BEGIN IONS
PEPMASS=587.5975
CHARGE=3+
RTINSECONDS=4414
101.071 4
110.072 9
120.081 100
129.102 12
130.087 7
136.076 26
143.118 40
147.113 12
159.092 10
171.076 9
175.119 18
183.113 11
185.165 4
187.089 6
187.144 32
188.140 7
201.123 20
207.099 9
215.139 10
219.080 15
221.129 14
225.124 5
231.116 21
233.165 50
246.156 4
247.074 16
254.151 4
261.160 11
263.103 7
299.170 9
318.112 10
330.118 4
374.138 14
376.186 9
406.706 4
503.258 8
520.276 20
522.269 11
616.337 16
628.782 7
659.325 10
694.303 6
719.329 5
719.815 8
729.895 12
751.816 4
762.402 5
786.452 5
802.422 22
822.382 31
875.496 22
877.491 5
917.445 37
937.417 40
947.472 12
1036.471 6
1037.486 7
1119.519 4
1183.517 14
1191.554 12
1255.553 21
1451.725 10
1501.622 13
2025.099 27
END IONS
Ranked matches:
- LFDMAM(+15.99)VDYHEFAR, very likely
- LFDM(+15.99)AMVDYHEFAR, long shot
PTMs: oxidation on M6
Chemical formula: C79H113N19O23S2
Precursor mass error: +0.5 ppm
Protein: Dynein-1, subspecies f (Dhc98D, Q9VAV5)
Location: 1784-1797
Organism: Drosophila melanogaster
Residues the ladder does not order: L1-F2, M4-A5, M6-V7, E11-F12
Ion assignments under the best match:
m/z 110.07: H immonium
m/z 120.08: F immonium
m/z 136.08: Y immonium
m/z 175.12: y1
m/z 233.17: a2
m/z 246.16: y2
m/z 261.16: b2
m/z 318.11: internal DMA
m/z 376.19: b3
m/z 522.27: y4
m/z 659.33: y5
m/z 822.38: y6
m/z 937.42: y7
m/z 1119.52: y9-64
m/z 1183.52: y9

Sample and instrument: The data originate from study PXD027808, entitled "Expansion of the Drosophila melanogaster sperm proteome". The sample was obtained from Drosophila melanogaster. The proteins had been digested by trypsin. MS used: Q Exactive.